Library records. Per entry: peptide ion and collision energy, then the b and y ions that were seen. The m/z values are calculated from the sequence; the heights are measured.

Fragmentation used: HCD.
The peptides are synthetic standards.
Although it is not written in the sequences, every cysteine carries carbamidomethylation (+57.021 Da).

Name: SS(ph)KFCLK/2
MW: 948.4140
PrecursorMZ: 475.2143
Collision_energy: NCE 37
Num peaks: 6
147.113 36 y1+
260.197 25 y2+
348.199 5 y5++
420.228 29 y3+
567.296 100 y4+
695.391 7 y5+

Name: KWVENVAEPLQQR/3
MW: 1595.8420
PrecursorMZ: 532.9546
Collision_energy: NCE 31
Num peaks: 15
175.119 10 y1+
303.178 5 y2+
321.190 45 y5++
329.171 3 b5++
378.706 2 b6++
431.236 16 y3+
543.293 3 b4+
544.320 12 y4+
641.373 100 y5+
657.336 30 b5+
756.404 31 b6+
770.416 28 y6+
827.441 11 b7+
841.453 15 y7+
956.484 8 b8+

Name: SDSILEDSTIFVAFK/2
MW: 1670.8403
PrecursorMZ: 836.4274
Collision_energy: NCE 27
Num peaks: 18
147.113 13 y1+
203.066 9 b2+
290.098 41 b3+
294.181 10 y2+
365.218 27 y3+
403.182 29 b4+
464.287 13 y4+
516.266 11 b5+
611.355 24 y5+
645.309 6 b6+
724.439 7 y6+
760.336 5 b7+
825.487 8 y7+
912.519 16 y8+
1027.546 54 y9+
1156.589 100 y10+
1269.672 82 y11+
1382.757 7 y12+

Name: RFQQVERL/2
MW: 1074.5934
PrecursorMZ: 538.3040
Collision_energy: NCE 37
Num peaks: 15
132.102 17 y1+
280.651 8 b4++
288.203 44 y2+
304.177 11 b2+
330.185 6 b5++
417.246 6 y3+
432.235 33 b3+
472.757 28 b7++
516.314 14 y4+
560.294 67 b4+
644.373 19 y5+
659.362 72 b5+
772.431 39 y6+
788.405 100 b6+
919.500 53 y7+

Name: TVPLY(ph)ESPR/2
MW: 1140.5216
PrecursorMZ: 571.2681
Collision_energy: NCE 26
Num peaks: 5
201.123 3 b2+
471.210 100 y7++
731.276 2 y5+
844.360 2 y6+
941.413 13 y7+

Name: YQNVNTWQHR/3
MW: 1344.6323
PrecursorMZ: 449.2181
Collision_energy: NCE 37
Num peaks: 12
156.593 2 y2++
175.119 100 y1+
292.129 26 b2+
312.178 48 y2+
364.185 6 y5++
406.172 18 b3+
440.236 63 y3+
505.241 3 b4+
626.316 44 y4+
727.363 29 y5+
841.406 48 y6+
940.475 11 y7+